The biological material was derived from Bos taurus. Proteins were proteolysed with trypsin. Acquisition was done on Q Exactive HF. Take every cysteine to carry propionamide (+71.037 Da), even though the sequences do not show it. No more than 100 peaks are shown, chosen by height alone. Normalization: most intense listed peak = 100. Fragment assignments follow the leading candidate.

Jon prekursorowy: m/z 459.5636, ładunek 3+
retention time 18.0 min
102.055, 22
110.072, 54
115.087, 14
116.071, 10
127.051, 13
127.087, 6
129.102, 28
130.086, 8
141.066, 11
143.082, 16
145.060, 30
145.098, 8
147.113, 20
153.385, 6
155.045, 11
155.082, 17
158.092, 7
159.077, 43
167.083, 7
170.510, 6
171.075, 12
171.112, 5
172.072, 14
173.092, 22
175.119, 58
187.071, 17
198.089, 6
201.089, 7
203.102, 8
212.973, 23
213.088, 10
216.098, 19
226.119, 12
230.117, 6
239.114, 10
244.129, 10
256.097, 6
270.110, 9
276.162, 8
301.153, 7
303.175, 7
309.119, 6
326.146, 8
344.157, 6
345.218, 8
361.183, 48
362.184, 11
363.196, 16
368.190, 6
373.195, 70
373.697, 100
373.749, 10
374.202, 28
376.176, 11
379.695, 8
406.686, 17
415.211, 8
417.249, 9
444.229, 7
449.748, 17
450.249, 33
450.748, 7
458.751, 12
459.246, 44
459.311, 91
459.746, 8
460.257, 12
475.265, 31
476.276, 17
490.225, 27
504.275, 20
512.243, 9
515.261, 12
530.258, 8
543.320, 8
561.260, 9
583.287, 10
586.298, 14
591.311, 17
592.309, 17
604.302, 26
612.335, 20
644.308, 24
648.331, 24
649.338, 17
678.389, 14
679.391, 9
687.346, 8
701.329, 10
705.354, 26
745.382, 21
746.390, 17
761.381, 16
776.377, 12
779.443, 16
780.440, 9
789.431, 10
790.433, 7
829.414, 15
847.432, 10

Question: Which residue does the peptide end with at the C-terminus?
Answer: Arginine, R.

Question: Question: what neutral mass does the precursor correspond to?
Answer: The neutral mass is 1375.669 Da, from (m/z − 1.00728) × 3.

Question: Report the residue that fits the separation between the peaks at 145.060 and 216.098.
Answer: Taking the difference yields 71.038, in agreement with alanine (A), residue mass 71.037.

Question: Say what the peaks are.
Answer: 102.06 imm(E), 127.05 b2-H2O, 145.06 b2, 158.09 y1-NH3, 175.12 y1, 198.09 b3-H2O, 216.10 b3, 226.12 int AAT-H2O, 244.13 int AAT, 301.15 int TAQ, 303.18 y2, 379.70 y7-H2O^2, 415.21 y8-H2O^2, 475.27 y4, 512.24 b7-H2O, 530.26 b7, 583.29 b8-H2O, 586.30 y5-H2O, 604.30 y5, 687.35 y6-H2O, 705.35 y6, 776.38 y7, 829.41 y8-H2O, 847.43 y8

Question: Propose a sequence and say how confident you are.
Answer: SGAATAAAATETAQR
Chance of being right: 0.99
Close rivals: none

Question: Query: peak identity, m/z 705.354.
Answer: m/z 705.354 is due to y6, that is, the last 6 residues (TETAQR), charge 1+.